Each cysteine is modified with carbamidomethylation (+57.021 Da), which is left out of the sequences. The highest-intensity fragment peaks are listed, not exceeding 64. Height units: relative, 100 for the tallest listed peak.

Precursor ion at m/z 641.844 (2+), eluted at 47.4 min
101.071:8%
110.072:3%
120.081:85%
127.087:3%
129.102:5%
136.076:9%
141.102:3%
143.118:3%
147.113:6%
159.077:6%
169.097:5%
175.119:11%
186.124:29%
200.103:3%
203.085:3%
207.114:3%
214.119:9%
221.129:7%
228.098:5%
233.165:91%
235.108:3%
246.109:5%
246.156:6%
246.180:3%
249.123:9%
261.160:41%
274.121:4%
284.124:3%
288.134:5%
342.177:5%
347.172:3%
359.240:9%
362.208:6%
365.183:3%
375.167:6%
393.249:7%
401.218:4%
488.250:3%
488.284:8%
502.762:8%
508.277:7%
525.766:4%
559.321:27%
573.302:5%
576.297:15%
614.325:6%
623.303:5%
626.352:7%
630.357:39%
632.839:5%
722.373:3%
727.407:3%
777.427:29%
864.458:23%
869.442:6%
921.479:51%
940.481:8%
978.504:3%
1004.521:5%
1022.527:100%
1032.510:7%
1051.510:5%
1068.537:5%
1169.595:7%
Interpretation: LFTGSFAAEIAR [0.99]
PTMs: none
Protein's organism: Cupriavidus necator
Order taken from the database: none
Assignments: 1022.527 y10, 233.165 a2, 120.081 imm F, 921.479 y9, 261.160 b2, 630.357 y6, 777.427 y7, 559.321 y5, 864.458 y8, 576.297 y11-H2O++, 175.119 y1, 249.123 internal FT, 359.240 y3, 502.762 y10-H2O++, 488.284 y4, 1169.595 y11, 221.129 internal FT-CO, 159.077 internal TG, 246.156 y2, 362.208 b3, 1004.521 y10-H2O, 632.839 parent-H2O++, 246.109 internal TGS, 228.098 internal TGS-H2O, 401.218 b4-H2O, 207.114 internal SF-CO, 488.250 b5-H2O, 235.108 internal SF

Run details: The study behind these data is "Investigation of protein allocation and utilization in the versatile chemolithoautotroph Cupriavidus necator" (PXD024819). The analysed material came from Cupriavidus necator H16. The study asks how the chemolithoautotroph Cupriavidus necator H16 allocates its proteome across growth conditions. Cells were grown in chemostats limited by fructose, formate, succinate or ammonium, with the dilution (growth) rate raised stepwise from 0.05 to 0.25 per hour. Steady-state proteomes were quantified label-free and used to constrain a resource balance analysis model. Conditions of this sample: strain: H16 (DSM 428); genome: GCA_000009285.2; material: whole cells; setting: chemostat steady state; medium: minimal medium, ammonium limitation (fructose carbon source); dilution rate: 0.25 per hour. Protease used: trypsin. Run on Q Exactive HF, fragmented with HCD.